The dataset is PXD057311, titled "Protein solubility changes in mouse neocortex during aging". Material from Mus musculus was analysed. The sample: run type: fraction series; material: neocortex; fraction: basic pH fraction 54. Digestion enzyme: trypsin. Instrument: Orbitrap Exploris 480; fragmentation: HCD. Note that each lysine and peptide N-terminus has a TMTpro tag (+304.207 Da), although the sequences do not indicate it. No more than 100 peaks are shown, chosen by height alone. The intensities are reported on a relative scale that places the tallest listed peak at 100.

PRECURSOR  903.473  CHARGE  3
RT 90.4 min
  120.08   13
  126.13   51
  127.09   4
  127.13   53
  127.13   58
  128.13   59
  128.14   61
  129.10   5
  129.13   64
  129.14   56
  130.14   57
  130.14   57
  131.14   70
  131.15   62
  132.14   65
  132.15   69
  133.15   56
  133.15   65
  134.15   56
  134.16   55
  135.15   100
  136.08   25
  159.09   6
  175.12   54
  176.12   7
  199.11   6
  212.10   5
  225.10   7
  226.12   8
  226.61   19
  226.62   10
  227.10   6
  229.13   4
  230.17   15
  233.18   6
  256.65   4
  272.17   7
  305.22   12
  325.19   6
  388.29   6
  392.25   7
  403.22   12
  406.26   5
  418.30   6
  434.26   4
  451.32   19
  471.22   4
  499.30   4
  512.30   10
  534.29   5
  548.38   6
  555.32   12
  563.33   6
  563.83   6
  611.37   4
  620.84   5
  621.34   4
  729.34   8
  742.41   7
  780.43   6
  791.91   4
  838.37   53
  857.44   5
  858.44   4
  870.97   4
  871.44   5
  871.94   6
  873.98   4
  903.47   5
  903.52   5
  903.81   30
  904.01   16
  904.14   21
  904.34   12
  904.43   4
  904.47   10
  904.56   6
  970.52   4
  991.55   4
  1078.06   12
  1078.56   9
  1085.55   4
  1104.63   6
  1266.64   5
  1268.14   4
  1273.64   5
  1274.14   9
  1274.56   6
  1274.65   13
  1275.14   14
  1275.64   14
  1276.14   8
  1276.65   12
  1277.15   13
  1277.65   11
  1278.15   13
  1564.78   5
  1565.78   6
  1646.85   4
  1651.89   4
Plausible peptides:
1. SYPQVTFPEDDEEIVRINPR (99%)
Chemical formula: C114[13C]7H187N29[15N]2O39
Calculated mass: 2707.3778 Da
Share of listed intensity explained: 70%
Protein: Sprouty-related, EVH1 domain-containing protein 2 (Spred2, Q924S7)
Residues: 197-216
Precursor neutral mass: 2707.397 Da
Assignments: 120.08 -> immonium F; 126.13 -> reporter; 127.13 -> reporter; 127.13 -> reporter; 128.13 -> reporter; 128.14 -> reporter; 129.13 -> reporter; 129.14 -> reporter; 130.14 -> reporter; 130.14 -> reporter; 131.14 -> reporter; 131.15 -> reporter; 132.14 -> reporter; 132.15 -> reporter; 133.15 -> reporter; 133.15 -> reporter; 134.15 -> reporter; 134.16 -> reporter; 135.15 -> reporter; 136.08 -> immonium Y; 175.12 -> y1; 176.12 -> y1 isotope; 272.17 -> y2; 305.22 -> cleaved tag; 325.19 -> int(PQV); 392.25 -> b1; 499.30 -> y4; 555.32 -> b2; 563.33 -> y9(2+); 563.83 -> y9(2+) isotope; 620.84 -> y10(2+); 621.34 -> y10(2+) isotope; 780.43 -> b4; 903.47 -> precursor(3+); 1564.78 -> y13-17; 1565.78 -> y13-17 isotope